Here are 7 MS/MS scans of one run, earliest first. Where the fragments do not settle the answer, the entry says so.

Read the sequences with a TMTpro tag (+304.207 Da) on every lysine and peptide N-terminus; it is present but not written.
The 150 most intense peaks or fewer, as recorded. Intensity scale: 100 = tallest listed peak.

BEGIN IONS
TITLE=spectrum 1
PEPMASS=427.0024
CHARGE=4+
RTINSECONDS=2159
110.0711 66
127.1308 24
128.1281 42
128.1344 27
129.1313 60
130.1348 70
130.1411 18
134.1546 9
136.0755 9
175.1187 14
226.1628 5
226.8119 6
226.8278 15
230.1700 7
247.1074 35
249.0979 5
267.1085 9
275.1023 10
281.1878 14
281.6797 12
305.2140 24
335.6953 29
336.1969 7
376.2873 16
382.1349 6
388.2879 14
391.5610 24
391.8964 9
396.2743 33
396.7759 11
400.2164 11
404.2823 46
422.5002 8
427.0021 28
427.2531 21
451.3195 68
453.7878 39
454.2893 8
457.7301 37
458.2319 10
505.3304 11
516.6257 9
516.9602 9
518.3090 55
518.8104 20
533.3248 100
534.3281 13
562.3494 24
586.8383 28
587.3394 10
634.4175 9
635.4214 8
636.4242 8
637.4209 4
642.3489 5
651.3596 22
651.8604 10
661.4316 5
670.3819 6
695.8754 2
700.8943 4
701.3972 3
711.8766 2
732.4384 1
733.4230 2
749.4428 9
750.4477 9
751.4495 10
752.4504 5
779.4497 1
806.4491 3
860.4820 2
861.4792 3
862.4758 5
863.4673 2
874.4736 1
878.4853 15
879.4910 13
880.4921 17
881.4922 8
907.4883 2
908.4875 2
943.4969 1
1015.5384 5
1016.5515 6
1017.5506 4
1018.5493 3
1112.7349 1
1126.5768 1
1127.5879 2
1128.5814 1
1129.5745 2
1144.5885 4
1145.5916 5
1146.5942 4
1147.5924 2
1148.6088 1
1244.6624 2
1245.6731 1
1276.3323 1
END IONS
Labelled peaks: 110.07 -> H immonium | 127.13 -> tag reporter | 128.13 -> tag reporter | 128.13 -> tag reporter | 129.13 -> tag reporter | 130.13 -> tag reporter | 130.14 -> tag reporter | 134.15 -> tag reporter | 175.12 -> y1 | 249.10 -> internal EH-H2O | 267.11 -> internal EH | 305.21 -> intact tag | 335.70 -> b3²⁺ | 336.20 -> b3²⁺+i | 376.29 -> a1 | 382.13 -> internal HED | 391.56 -> y7³⁺ | 391.90 -> y7³⁺+i | 396.27 -> y4²⁺ | 396.78 -> y4²⁺+i | 400.22 -> b4²⁺ | 404.28 -> b1 | 422.50 -> precursor-H2O⁴⁺ | 427.00 -> precursor⁴⁺ | 427.25 -> precursor⁴⁺+i | 453.79 -> y5²⁺ | 454.29 -> y5²⁺+i | 457.73 -> b5²⁺ | 458.23 -> b5²⁺+i | 505.33 -> a2 | 518.31 -> y6²⁺ | 518.81 -> y6²⁺+i | 533.32 -> b2 | 534.33 -> b2+i | 586.84 -> y7²⁺ | 587.34 -> y7²⁺+i | 642.35 -> y8-H2O²⁺ | 651.36 -> y8²⁺ | 651.86 -> y8²⁺+i | 661.43 -> y3-NH3 | 670.38 -> b3
Candidates:
1) VEHEDIAKR: 99%
Mods: only the fixed ones
Molecular formula: C62[13C]14H127N17[15N]4O22
Bond coverage: 6 of 8
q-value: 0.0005
Residues whose order the peaks leave open: I6-K8

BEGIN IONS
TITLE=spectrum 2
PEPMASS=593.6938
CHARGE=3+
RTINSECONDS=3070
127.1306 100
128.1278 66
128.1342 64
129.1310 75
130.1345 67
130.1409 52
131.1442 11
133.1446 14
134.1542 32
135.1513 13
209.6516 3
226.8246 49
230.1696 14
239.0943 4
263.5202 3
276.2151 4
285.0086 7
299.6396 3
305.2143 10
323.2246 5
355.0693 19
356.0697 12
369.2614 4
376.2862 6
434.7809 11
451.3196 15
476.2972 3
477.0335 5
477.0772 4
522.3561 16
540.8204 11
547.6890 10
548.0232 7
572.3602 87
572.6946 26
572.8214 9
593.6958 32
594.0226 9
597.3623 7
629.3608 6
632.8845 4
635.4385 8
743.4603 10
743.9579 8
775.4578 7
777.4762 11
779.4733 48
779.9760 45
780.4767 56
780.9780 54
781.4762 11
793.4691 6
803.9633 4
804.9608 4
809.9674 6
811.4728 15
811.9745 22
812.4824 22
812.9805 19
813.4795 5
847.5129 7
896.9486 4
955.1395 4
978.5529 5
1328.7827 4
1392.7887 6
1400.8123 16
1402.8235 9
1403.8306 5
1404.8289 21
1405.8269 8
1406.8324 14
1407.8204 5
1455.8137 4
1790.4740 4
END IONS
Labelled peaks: 127.13 -> tag reporter | 128.13 -> tag reporter | 128.13 -> tag reporter | 129.13 -> tag reporter | 130.13 -> tag reporter | 130.14 -> tag reporter | 131.14 -> tag reporter | 133.14 -> tag reporter | 134.15 -> tag reporter | 135.15 -> tag reporter | 305.21 -> intact tag | 369.26 -> b1²⁺ | 434.78 -> b2²⁺ | 451.32 -> y1 | 522.36 -> y2 | 572.36 -> precursor-CH4SO³⁺ | 572.69 -> precursor-CH4SO³⁺+i | 572.82 -> b4²⁺ | 593.70 -> precursor³⁺ | 629.36 -> b5²⁺ | 635.44 -> y3 | 978.55 -> y6-CH4SO
Candidates:
1) KMM[Oxidation]EIAK: 85%
2) other: 15%
Mods: oxidation on M3
Molecular formula: C60[13C]21H142N12[15N]6O20S2
Bond coverage: 5 of 6
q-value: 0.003
Residues whose order the peaks leave open: M3-E4

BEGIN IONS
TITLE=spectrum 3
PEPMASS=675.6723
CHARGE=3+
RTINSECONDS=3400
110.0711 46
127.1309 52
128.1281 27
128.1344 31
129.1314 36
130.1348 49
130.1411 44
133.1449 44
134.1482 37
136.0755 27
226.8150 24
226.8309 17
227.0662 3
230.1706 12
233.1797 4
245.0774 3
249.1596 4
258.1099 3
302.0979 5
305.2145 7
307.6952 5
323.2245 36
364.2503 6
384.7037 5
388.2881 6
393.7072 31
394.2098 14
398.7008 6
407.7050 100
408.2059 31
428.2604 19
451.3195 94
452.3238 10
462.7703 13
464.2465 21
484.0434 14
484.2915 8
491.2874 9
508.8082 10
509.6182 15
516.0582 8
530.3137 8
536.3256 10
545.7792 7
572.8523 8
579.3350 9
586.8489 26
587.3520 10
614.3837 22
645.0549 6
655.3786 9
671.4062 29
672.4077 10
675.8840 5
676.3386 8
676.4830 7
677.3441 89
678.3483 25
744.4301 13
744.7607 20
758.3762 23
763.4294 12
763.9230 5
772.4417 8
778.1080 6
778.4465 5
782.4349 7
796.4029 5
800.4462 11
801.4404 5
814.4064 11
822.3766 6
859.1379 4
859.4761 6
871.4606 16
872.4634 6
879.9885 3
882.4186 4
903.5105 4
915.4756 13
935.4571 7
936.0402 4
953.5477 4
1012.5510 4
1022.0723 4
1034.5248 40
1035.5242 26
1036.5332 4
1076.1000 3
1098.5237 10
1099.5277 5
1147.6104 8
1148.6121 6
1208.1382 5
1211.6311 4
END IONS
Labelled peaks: 110.07 -> H immonium | 127.13 -> tag reporter | 128.13 -> tag reporter | 128.13 -> tag reporter | 129.13 -> tag reporter | 130.13 -> tag reporter | 130.14 -> tag reporter | 133.14 -> tag reporter | 134.15 -> tag reporter | 136.08 -> Y immonium | 258.11 -> internal AAD | 305.21 -> intact tag | 398.70 -> b5-H2O²⁺ | 407.71 -> b5²⁺ | 408.21 -> b5²⁺+i | 428.26 -> y4-CH4SO | 464.25 -> b6²⁺ | 491.29 -> b2 | 545.78 -> b7²⁺ | 677.34 -> b4 | 678.35 -> b4+i | 758.38 -> b11-H2O²⁺ | 796.40 -> b5-H2O | 814.41 -> b5 | 822.38 -> y7 | 871.46 -> y8-CH4SO | 872.46 -> y8-CH4SO+i | 935.46 -> y8 | 1034.52 -> y9-CH4SO | 1035.52 -> y9-CH4SO+i | 1036.53 -> y9-CH4SO+2i | 1098.52 -> y9 | 1099.53 -> y9+i | 1147.61 -> y10-CH4SO | 1148.61 -> y10-CH4SO+i | 1211.63 -> y10
Candidates:
1) DAADHIYLSQDLGM[Oxidation]R: 90%
Mods: oxidation on M14
Molecular formula: C80[13C]7H138N22[15N]2O29S
Bond coverage: 6 of 14
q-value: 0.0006
Residues whose order the peaks leave open: D1-A2, A3-D4, S9-R15

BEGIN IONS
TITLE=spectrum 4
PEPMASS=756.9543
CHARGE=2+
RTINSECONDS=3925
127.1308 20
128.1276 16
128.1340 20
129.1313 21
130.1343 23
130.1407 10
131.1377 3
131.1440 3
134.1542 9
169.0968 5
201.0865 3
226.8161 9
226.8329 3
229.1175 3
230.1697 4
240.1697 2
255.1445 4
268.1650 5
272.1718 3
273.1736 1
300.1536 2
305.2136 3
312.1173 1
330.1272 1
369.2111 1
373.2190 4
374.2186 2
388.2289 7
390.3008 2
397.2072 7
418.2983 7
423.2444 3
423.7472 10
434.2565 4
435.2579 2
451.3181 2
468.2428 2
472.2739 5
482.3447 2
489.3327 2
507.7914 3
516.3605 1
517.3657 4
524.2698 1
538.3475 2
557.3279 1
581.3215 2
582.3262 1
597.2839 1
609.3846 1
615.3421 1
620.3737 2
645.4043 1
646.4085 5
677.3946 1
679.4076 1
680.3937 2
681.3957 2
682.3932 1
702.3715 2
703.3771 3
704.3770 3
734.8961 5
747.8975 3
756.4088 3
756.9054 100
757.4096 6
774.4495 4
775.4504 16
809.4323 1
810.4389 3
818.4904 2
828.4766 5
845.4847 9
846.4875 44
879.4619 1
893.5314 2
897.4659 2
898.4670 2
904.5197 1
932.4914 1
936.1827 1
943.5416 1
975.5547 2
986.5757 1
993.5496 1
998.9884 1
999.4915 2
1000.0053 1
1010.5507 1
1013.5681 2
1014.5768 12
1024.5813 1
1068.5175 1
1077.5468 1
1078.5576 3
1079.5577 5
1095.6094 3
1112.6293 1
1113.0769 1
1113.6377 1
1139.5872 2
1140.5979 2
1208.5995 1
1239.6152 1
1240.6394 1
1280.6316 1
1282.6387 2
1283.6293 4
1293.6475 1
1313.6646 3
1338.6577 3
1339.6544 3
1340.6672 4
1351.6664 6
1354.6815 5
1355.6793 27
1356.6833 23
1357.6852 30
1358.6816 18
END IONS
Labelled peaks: 127.13 -> tag reporter | 128.13 -> tag reporter | 128.13 -> tag reporter | 129.13 -> tag reporter | 130.13 -> tag reporter | 130.14 -> tag reporter | 131.14 -> tag reporter | 131.14 -> tag reporter | 134.15 -> tag reporter | 305.21 -> intact tag | 390.30 -> a1 | 418.30 -> b1 | 451.32 -> y1 | 489.33 -> b2 | 538.35 -> y2 | 609.38 -> y3 | 620.37 -> b3 | 677.39 -> b4 | 893.53 -> y6 | 904.52 -> b6 | 975.55 -> b7 | 1024.58 -> y7 | 1095.61 -> y8
Candidates:
1) LAMGLNASK: 90%
Mods: only the fixed ones
Molecular formula: C54[13C]14H119N13[15N]4O18S
Bond coverage: 7 of 8
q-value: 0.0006
Residues whose order the peaks leave open: L5-N6
Another precursor seems to contribute: EFVESLETPR, 2+, precursor 755.91. Ions: 272.17 -> y2 | 373.22 -> y3 | 581.32 -> b2 | 615.34 -> y5 | 680.39 -> b3 | 702.37 -> y6 | 809.43 -> b4 | 1077.55 -> y9

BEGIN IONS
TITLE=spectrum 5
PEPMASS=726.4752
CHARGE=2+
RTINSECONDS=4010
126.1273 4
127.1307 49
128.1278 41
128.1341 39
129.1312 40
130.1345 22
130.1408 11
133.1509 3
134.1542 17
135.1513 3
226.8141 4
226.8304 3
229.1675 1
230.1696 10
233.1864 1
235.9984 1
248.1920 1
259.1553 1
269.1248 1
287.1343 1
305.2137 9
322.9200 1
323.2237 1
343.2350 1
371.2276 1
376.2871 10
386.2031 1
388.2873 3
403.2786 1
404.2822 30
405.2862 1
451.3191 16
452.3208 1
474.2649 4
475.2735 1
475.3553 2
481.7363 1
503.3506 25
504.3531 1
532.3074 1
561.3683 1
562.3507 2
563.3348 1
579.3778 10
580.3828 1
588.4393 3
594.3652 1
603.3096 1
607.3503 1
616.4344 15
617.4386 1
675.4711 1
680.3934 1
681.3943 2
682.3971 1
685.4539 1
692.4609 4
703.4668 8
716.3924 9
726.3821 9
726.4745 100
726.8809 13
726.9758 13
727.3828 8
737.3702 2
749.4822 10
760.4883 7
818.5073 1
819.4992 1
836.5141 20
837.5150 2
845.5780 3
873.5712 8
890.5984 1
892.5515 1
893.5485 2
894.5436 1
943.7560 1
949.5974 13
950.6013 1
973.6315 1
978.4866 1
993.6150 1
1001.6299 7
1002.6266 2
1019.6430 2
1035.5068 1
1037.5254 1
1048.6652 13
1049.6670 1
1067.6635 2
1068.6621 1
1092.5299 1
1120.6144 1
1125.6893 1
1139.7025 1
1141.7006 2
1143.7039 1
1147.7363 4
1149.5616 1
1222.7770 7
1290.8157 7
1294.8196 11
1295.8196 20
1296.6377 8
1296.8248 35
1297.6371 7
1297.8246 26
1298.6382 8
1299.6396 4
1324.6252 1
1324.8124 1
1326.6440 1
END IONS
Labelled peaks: 126.13 -> tag reporter | 127.13 -> tag reporter | 128.13 -> tag reporter | 128.13 -> tag reporter | 129.13 -> tag reporter | 130.13 -> tag reporter | 130.14 -> tag reporter | 133.15 -> tag reporter | 134.15 -> tag reporter | 135.15 -> tag reporter | 305.21 -> intact tag | 371.23 -> internal ISGL | 376.29 -> a1 | 386.20 -> internal SGLQ | 404.28 -> b1 | 405.29 -> b1+i | 451.32 -> y1 | 452.32 -> y1+i | 475.36 -> a2 | 503.35 -> b2 | 504.35 -> b2+i | 561.37 -> y2-H2O | 562.35 -> y2-NH3 | 579.38 -> y2 | 580.38 -> y2+i | 588.44 -> a3 | 616.43 -> b3 | 617.44 -> b3+i | 675.47 -> a4 | 685.45 -> b4-H2O | 692.46 -> y3 | 703.47 -> b4 | 726.47 -> precursor²⁺ | 726.98 -> precursor²⁺+i | 749.48 -> y4 | 760.49 -> b5 | 818.51 -> y5-H2O | 836.51 -> y5 | 837.52 -> y5+i | 845.58 -> a6 | 873.57 -> b6 | 949.60 -> y6 | 950.60 -> y6+i | 973.63 -> a7 | 1001.63 -> b7 | 1002.63 -> b7+i | 1048.67 -> y7 | 1049.67 -> y7+i
Candidates:
1) VVISGLQK: 99%
Mods: only the fixed ones
Molecular formula: C54[13C]14H120N12[15N]4O17
Bond coverage: 7 of 7
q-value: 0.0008
Residues whose order the peaks leave open: none
Another precursor seems to contribute: GNFDLEGLER, 2+, precursor 727.38. Ions: 474.26 -> y4 | 603.31 -> y5 | 716.39 -> y6 | 978.49 -> y8 | 1037.53 -> b7 | 1092.53 -> y9

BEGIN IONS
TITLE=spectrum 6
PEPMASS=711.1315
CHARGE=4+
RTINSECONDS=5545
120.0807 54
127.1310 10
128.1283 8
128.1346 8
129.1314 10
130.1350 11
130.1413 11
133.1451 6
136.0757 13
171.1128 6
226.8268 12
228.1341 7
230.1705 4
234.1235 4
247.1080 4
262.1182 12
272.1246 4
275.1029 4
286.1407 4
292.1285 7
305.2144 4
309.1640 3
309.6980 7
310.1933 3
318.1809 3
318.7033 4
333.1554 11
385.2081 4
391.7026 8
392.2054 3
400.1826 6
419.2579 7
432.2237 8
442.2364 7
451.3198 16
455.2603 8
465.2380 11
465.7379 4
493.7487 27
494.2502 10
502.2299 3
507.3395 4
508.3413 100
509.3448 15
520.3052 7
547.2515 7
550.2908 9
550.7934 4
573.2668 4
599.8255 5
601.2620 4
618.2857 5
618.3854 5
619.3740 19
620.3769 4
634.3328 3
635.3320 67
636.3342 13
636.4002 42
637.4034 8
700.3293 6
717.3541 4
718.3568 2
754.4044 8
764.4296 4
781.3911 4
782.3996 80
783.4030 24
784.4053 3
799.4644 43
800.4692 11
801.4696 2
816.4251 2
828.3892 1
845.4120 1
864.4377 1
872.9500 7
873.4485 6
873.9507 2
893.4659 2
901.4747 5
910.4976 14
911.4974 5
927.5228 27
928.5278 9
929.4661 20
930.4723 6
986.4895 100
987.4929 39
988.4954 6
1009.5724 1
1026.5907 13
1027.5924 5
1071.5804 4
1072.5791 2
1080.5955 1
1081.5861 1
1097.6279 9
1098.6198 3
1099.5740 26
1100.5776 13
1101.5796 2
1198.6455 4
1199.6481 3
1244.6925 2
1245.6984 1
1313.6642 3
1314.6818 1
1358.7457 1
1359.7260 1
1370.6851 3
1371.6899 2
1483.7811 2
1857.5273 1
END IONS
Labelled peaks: 120.08 -> F immonium | 127.13 -> tag reporter | 128.13 -> tag reporter | 128.13 -> tag reporter | 129.13 -> tag reporter | 130.14 -> tag reporter | 130.14 -> tag reporter | 133.15 -> tag reporter | 136.08 -> Y immonium | 171.11 -> internal GL | 228.13 -> internal LN | 234.12 -> internal NF-CO | 262.12 -> internal NF | 272.12 -> internal VDG | 286.14 -> internal DGL | 292.13 -> internal QY | 305.21 -> intact tag | 310.19 -> y3-NH3²⁺ | 318.18 -> internal FGL | 318.70 -> y3²⁺ | 333.16 -> internal NFA | 385.21 -> internal GLVD | 400.18 -> internal DGLN | 419.26 -> b1 | 432.22 -> internal GLNF | 451.32 -> y1 | 508.34 -> y2 | 509.34 -> y2+i | 520.31 -> b2 | 618.39 -> y3-H2O | 619.37 -> y3-NH3 | 620.38 -> y3-NH3+i | 635.33 -> b3 | 636.33 -> b3+i | 636.40 -> y3 | 637.40 -> y3+i | 754.40 -> a4 | 782.40 -> b4 | 783.40 -> b4+i | 784.41 -> b4+2i | 799.46 -> y4 | 800.47 -> y4+i | 801.47 -> y4+2i | 901.47 -> a5 | 910.50 -> y5-NH3 | 911.50 -> y5-NH3+i | 927.52 -> y5 | 928.53 -> y5+i | 929.47 -> b5 | 930.47 -> b5+i | 986.49 -> b6 | 987.49 -> b6+i | 988.50 -> b6+2i | 1009.57 -> y6-NH3 | 1026.59 -> y6 | 1027.59 -> y6+i | 1071.58 -> a7 | 1072.58 -> a7+i | 1080.60 -> y7-NH3 | 1097.63 -> y7 | 1099.57 -> b7 | 1100.58 -> b7+i | 1101.58 -> b7+2i | 1198.65 -> b8 | 1199.65 -> b8+i | 1244.69 -> y8 | 1245.70 -> y8+i | 1313.66 -> b9 | 1358.75 -> y9 | 1370.69 -> b10 | 1371.69 -> b10+i | 1483.78 -> b11
Candidates:
1) NTDFFGLVDGLNFAVQYQGK: 99%
Mods: only the fixed ones
Molecular formula: C119[13C]14H199N27[15N]4O37
Bond coverage: 19 of 19
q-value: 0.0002
Residues whose order the peaks leave open: none

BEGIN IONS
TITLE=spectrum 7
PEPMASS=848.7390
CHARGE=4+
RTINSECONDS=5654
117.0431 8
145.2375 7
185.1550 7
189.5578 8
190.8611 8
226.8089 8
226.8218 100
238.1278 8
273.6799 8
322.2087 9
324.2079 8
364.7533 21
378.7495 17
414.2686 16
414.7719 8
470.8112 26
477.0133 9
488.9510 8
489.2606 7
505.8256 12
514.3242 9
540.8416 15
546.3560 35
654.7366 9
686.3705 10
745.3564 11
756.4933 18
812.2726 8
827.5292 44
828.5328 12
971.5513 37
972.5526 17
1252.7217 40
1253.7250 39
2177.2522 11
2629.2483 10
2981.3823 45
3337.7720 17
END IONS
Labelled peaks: 546.36 -> b2 | 756.49 -> b4 | 827.53 -> b5 | 828.53 -> b5+i | 971.55 -> y9 | 972.55 -> y9+i | 1252.72 -> y12 | 1253.73 -> y12+i
Candidates:
1) IQPIAISASGALPDTLSSLPALPSLEGLTVR: 60%
2) other: 40%

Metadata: Proteins were proteolysed with trypsin. Acquisition instrument: Orbitrap Fusion Lumos.